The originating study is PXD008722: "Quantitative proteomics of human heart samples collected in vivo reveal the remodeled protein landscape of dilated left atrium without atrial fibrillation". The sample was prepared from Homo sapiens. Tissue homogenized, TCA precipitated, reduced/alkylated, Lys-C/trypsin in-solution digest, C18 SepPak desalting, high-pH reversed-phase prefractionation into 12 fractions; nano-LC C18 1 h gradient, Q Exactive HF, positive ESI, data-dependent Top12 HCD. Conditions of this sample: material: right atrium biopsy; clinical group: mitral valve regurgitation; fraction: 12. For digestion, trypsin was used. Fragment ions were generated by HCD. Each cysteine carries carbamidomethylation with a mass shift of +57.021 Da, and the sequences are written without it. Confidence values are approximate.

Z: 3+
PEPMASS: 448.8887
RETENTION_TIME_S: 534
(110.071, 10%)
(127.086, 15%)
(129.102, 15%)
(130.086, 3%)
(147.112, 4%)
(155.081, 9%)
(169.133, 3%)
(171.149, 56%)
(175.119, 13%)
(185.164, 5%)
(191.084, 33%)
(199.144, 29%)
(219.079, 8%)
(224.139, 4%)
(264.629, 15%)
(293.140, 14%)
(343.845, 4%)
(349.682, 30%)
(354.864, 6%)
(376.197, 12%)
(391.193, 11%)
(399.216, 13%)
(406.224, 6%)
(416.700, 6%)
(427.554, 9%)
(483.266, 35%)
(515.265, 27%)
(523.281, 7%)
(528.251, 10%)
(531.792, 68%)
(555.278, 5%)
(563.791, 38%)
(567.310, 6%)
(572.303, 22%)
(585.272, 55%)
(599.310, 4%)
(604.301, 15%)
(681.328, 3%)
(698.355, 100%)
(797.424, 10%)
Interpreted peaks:
ion	m/z
y1	175.119
y9++	515.265
y9+++	343.845
y10++	563.791
y10+++	376.197
y11++	599.310
b2	219.079
y4-CH4SO	483.266
y10-CH4SO++	531.792
y10-NH3++	555.278
y11-CH4SO++	567.310
b2-CH4SO	155.081
a2	191.084
precursor-CH4SO+++	427.554
Best hit: M[+15.9949]APPASRAPQM[+15.9949]R, good, 90%
Modified residues: oxidation on M1 and oxidation on M11
Elemental formula: C54H93N19O17S2
Calculated mass: 1343.6438 Da
Bonds covered: 4 of 11
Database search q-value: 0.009
Stretches of unproven order: P4-M11